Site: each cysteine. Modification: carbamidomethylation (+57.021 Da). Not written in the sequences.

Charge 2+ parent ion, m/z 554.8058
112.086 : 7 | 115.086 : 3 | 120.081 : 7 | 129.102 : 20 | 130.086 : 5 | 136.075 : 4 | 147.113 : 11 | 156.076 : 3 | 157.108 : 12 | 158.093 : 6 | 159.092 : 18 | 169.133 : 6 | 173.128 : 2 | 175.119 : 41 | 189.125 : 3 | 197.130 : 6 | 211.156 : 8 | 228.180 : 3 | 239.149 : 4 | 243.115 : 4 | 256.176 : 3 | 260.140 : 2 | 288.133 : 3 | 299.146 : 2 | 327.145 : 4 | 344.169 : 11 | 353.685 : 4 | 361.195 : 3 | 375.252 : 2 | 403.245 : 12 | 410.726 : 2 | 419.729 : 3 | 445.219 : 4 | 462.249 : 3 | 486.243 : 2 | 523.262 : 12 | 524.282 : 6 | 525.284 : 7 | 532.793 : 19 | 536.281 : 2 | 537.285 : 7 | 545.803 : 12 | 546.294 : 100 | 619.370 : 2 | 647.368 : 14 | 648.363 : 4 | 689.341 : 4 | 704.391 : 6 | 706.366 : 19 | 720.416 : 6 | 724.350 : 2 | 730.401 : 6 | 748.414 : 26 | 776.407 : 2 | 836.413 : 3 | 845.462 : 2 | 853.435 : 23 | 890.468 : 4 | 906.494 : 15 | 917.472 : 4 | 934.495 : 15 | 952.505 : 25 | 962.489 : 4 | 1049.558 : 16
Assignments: y1 at 175.119 | y2 at 361.195 | y3 at 462.249 | y5 at 706.366 | y5^2+ at 353.685 | y6 at 853.435 | y7 at 952.505 | b2 at 256.176 | b3 at 403.245 | b5 at 647.368 | b6 at 748.414 | b7 at 934.495 | y1-H2O at 157.108 | y1-NH3 at 158.093 | y2-NH3 at 344.169 | y3-NH3 at 445.219 | y5-NH3 at 689.341 | y6-NH3 at 836.413 | b2-NH3 at 239.149 | b6-H2O at 730.401 | b7-NH3 at 917.472 | a2 at 228.180 | a3 at 375.252 | a5 at 619.370 | a6 at 720.416 | a7 at 906.494 | p-H2O^2+ at 545.803 | p-NH3^2+ at 546.294 | internal-TW-CO at 260.140 | internal-TW at 288.133 | R-NH3 immonium at 112.086 | F immonium at 120.081 | W immonium at 159.092
Peptide matches:
1) RVFPFTWR (confidence 99%)
Mods: none
Calculated mass: 1107.5978 Da
Error: -0.7 ppm
Bonds covered: 6 of 7
Precursor neutral mass: 1107.597 Da
Residues whose order the peaks leave open: P4-F5

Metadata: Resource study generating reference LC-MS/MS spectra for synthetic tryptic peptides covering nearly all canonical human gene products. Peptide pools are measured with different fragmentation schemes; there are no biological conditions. Experimental condition: run type: standard. Fragmentation by HCD. Sample: chemically synthesised peptides.